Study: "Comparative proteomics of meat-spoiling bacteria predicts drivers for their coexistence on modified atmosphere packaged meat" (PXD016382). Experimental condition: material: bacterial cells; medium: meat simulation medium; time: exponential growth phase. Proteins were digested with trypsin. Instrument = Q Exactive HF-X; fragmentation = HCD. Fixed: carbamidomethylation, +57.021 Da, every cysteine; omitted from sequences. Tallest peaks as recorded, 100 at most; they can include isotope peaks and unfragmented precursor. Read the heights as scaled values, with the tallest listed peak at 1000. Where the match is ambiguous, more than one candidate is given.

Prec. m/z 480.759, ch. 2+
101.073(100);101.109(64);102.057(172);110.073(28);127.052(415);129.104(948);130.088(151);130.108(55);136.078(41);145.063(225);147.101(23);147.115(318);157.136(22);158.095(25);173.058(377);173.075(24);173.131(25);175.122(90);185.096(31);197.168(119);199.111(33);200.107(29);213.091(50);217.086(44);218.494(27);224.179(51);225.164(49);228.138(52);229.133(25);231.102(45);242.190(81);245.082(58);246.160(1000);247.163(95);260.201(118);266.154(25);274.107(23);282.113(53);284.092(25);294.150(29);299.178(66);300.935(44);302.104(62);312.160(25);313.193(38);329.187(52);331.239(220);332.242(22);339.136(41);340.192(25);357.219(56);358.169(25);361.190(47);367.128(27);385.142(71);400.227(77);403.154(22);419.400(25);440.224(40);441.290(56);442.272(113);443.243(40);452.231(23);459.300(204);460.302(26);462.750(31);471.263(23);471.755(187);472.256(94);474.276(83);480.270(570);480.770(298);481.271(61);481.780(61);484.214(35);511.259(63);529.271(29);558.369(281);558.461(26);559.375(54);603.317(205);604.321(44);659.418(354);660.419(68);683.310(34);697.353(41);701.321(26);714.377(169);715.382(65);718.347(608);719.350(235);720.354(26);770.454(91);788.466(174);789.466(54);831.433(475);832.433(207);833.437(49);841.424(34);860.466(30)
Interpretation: GDETVQAIK
Confidence: 0.99
Modifications: none
Molecular formula: C40H69N11O16
Calculated monoisotopic mass: 959.4924 Da
Share of listed intensity explained: 44%
Bond coverage: 7 of 8
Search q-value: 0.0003
Peak annotations:
mz,ion
101.073,immonium Q
101.109,immonium K
102.057,immonium E
129.104,y1-H2O
130.088,y1-NH3
130.108,y1-H2O iso1
145.063,a2
147.115,y1
173.058,b2
260.201,y2
274.107,a3
284.092,b3-H2O
299.178,internal VQA
302.104,b3
313.193,internal QAI
329.187,internal TVQ
331.239,y3
332.242,y3 iso1
385.142,b4-H2O
400.227,internal TVQA
403.154,b4
441.290,y4-H2O
442.272,y4-NH3
443.243,y8-H2O^2
459.300,y4
460.302,y4 iso1
471.755,precursor-H2O^2
472.256,precursor-H2O^2 iso1
484.214,b5-H2O
558.369,y5
559.375,y5 iso1
659.418,y6
660.419,y6 iso1
683.310,b7-H2O
701.321,b7
770.454,y7-H2O
788.466,y7
789.466,y7 iso1
Likely co-fragmented peptide: KLDELDAR (2+, m/z 480.27): y1 175.122, b2 242.190, y2 246.160, b3 357.219, y3 361.190, y4 474.276, y5 603.317, b6 714.377, y6 718.347, y7 831.433